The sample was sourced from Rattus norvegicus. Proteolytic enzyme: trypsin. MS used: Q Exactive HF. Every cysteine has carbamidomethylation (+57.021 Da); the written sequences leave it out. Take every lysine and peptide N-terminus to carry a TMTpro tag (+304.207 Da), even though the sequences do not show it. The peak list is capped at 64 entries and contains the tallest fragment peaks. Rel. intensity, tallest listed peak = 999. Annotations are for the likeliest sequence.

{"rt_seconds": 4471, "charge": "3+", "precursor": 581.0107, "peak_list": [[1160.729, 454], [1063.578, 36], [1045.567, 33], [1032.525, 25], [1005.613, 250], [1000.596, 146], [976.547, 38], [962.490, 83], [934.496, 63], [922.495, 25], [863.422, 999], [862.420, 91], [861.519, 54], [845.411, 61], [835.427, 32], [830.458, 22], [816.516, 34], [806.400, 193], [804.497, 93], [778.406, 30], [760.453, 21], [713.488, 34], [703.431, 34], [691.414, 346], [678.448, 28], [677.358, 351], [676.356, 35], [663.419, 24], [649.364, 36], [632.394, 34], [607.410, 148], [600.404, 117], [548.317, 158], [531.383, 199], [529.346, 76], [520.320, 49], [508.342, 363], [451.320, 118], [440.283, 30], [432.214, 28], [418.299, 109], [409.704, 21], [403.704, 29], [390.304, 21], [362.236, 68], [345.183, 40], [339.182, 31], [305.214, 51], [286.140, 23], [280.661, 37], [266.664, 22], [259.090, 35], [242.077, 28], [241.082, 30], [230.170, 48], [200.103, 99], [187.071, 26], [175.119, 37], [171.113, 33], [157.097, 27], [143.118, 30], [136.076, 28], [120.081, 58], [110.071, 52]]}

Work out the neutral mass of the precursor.
In daltons, 1740.010, from (m/z − 1.00728) × 3.

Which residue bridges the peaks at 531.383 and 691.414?
The spacing of 160.031 matches cysteine (C) with carbamidomethylation, whose residue mass is 160.031.

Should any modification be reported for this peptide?
None to report.

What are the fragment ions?
internal LGD (286.140); whole tag (305.214); a1 (390.304); b1 (418.299); y1 (451.320); y2 (508.342); b2 (531.383); y3 (607.410); a3 (663.419); y4 (678.448); b3 (691.414); b4 (804.497); b5 (861.519); b6 (976.547); b7-H2O (1045.567); b7 (1063.578)

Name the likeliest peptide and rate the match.
1. IICLGDSAVGK, probability 99%
Apparently also in the isolation window: VLDALVAR, charge 2, m/z 580.87; its peaks: y1 (175.119); y5 (529.346); b3 (632.394); b4 (703.431); b5 (816.516)